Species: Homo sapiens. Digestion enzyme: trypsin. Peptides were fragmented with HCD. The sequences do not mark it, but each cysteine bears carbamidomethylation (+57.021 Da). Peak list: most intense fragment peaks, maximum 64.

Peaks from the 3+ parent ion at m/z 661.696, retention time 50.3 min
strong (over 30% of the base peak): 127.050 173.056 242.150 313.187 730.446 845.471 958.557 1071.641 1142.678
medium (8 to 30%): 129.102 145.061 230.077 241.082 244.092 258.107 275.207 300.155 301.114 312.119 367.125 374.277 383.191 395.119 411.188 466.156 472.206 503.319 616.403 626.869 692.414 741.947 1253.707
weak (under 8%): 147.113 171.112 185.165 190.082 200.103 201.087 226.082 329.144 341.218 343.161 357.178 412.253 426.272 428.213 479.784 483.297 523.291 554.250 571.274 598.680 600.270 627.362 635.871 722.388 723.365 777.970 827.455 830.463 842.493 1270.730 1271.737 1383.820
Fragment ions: 845.471 = y(7)+; 958.557 = y(8)+; 1142.678 = y(10)+; 730.446 = y(6)+; 173.056 = b(2)+; 242.150 = int. LQ; 1071.641 = y(9)+; 313.187 = int. LQA; 129.102 = y(1)-H2O+; 301.114 = b(3)+; 692.414 = y(12)++; 374.277 = y(3)+; 472.206 = int. N(+0.98)NLE; 503.319 = y(4)+; 1253.707 = y(11)-NH3+; 230.077 = int. N(+0.98)N; 145.061 = a(2)+; 275.207 = y(2)+; 626.869 = y(11)-H2O++; 741.947 = y(13)++; 258.107 = int. QE; 244.092 = int. DQ; 300.155 = int. EAV; 616.403 = y(5)+; 201.087 = int. EA; 200.103 = int. QA; 412.253 = int. AVLQ; 479.784 = y(8)++; 329.144 = int. QEA; 341.218 = int. VLQ; 1271.737 = y(11)+ M+1; 171.112 = int. AV; 827.455 = y(7)-H2O+; 426.272 = int. LQAI; 343.161 = int. LN(+0.98)N; 147.113 = y(1)+; 357.178 = int. NLE; 428.213 = int. QEAV; 1383.820 = y(12)+; 627.362 = y(11)-NH3++; 1270.730 = y(11)+; 635.871 = y(11)++
Shortlist:
1. GDQEAVLQAILN(+0.98)NLEVKK 98%
Formula: C86H147N23O30
Calculated mass: 1982.0684 Da
Matched intensity: 78%
Bond coverage: 15 of 17
From protein: Beta-1,3-galactosyl-O-glycosyl-glycoprotein beta-1,6-N-acetylglucosaminyltransferase 3 (GCNT3, O95395)
Location: 76-93
Organism: Homo sapiens
Measured neutral mass: 1982.066 Da
Residues whose order the peaks leave open: G1-D2, E4-A5